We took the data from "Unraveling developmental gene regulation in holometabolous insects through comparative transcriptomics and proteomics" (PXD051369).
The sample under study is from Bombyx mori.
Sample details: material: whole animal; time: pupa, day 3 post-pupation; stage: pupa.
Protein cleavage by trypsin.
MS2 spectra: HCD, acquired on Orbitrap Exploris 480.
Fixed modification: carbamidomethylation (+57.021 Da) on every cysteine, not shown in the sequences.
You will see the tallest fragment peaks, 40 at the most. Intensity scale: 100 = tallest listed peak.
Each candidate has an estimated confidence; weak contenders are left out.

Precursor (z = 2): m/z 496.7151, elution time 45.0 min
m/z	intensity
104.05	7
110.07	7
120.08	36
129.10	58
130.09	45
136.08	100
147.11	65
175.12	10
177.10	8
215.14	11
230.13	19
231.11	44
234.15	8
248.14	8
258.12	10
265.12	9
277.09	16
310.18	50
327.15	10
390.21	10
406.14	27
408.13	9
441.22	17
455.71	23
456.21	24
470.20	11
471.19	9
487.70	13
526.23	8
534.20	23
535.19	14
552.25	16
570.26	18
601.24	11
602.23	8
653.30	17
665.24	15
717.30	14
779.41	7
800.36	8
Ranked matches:
#1 QFM[Oxidation]EMYK (confidence 99%)
Modified residues: oxidation on M3 | Formula: C44H65N9O13S2 | Monoisotopic mass: 991.4143 Da | Matched intensity: 70% | Bond coverage: 5 of 6 | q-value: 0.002 | Measured neutral mass: 991.416 Da | Order taken from the database: Q1-F2
Ion assignments: 104.05 is imm M, 120.08 is imm F, 129.10 is y1-H2O, 130.09 is y1-NH3, 136.08 is imm Y, 147.11 is y1, 248.14 is a2, 258.12 is b2-H2O, 277.09 is int M[Oxidation]E, 310.18 is y2, 406.14 is b3-NH3, 408.13 is int M[Oxidation]EM, 441.22 is y3, 534.20 is b4-H2O, 535.19 is b4-NH3, 552.25 is y4-H2O, 570.26 is y4, 653.30 is y5-CH4SO, 665.24 is b5-H2O, 717.30 is y5, 800.36 is y6-CH4SO